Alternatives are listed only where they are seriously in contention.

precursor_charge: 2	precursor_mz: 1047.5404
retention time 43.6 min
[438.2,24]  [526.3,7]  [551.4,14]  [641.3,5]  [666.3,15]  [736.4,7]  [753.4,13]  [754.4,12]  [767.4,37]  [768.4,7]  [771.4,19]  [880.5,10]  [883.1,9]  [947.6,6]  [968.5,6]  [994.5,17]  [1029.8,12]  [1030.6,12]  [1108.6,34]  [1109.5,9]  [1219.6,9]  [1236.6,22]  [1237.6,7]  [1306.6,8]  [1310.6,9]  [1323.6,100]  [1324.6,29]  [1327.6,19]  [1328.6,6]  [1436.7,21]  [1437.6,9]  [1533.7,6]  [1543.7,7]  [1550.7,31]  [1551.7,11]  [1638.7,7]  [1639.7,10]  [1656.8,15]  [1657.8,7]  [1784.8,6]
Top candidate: SLETLNLSQNNITDLGAYK, probability 99%
Modifications: none; Calculated mass: 2093.0641 Da; Backbone bonds with an ion: 14 of 18; Precursor neutral mass: 2093.066 Da
Peak identities: 438.2: y4; 526.3: b5-18; 551.4: y5; 641.3: b6-17; 666.3: y6; 753.4: b7-18; 767.4: y7; 768.4: y7 isotope; 771.4: b7; 880.5: y8; 883.1: y16^2+; 947.6: y17^2+; 968.5: b9-18; 994.5: y9; 1108.6: y10; 1109.5: y10 isotope; 1219.6: y11-17; 1236.6: y11; 1237.6: y11 isotope; 1306.6: y12-17; 1310.6: b12-17; 1323.6: y12; 1324.6: y12 isotope; 1327.6: b12; 1328.6: b12 isotope; 1436.7: y13; 1437.6: y13 isotope; 1533.7: y14-17; 1543.7: b14; 1550.7: y14; 1551.7: y14 isotope; 1638.7: b15-18; 1639.7: b15-17; 1656.8: b15; 1657.8: b15 isotope; 1784.8: b17

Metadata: Recorded for this sample: run type: standard; material: synthetic tryptic peptide pool. Instrument and fragmentation method: Orbitrap Fusion ETD, CID. MS2 resolution: low (0.5 m/z tolerance). Source: synthetic peptides.